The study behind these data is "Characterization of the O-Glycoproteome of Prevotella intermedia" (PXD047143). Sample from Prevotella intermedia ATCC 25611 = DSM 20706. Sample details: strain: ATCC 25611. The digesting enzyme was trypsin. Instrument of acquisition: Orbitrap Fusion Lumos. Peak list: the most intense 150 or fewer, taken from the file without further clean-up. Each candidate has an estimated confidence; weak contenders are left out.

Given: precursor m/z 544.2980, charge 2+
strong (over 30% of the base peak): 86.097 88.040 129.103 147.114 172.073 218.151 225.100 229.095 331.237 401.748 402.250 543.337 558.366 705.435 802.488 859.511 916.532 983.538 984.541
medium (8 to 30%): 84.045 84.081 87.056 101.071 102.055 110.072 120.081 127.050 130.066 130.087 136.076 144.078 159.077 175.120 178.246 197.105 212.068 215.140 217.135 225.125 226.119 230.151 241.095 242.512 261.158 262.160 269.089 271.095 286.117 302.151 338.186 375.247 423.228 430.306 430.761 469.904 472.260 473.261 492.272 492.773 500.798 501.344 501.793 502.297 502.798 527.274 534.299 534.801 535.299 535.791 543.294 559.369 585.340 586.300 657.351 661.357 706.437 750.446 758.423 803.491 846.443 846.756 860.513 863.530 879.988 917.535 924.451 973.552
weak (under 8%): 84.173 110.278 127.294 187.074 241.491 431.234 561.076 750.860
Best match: NGGGPFGAVIAK [0.99]
Elemental formula: C49H78N14O14 | Theoretical neutral mass: 1086.5822 Da | Mass error: -0.7 ppm | Intensity explained: 55% | Cleavages seen: 11 of 11 | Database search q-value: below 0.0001
Peak labels: 84.081 = imm K-NH3 | 86.097 = imm L/I | 87.056 = a1 | 120.081 = imm F | 129.103 = y1-H2O | 130.087 = y1-NH3 | 144.078 = a2 | 147.114 = y1 | 172.073 = b2 | 212.068 = b3-NH3 | 218.151 = y2 | 229.095 = b3 | 269.089 = b4-NH3 | 286.117 = b4 | 302.151 = internal GPF | 331.237 = y3 | 401.748 = y8²⁺ | 402.250 = y8²⁺+i | 430.306 = y4 | 472.260 = internal PFGAV | 501.344 = y5 | 535.299 = p-H2O²⁺ | 535.791 = p-NH3²⁺ | 558.366 = y6 | 559.369 = y6+i | 705.435 = y7 | 706.437 = y7+i | 802.488 = y8 | 803.491 = y8+i | 859.511 = y9 | 860.513 = y9+i | 916.532 = y10 | 917.535 = y10+i | 973.552 = y11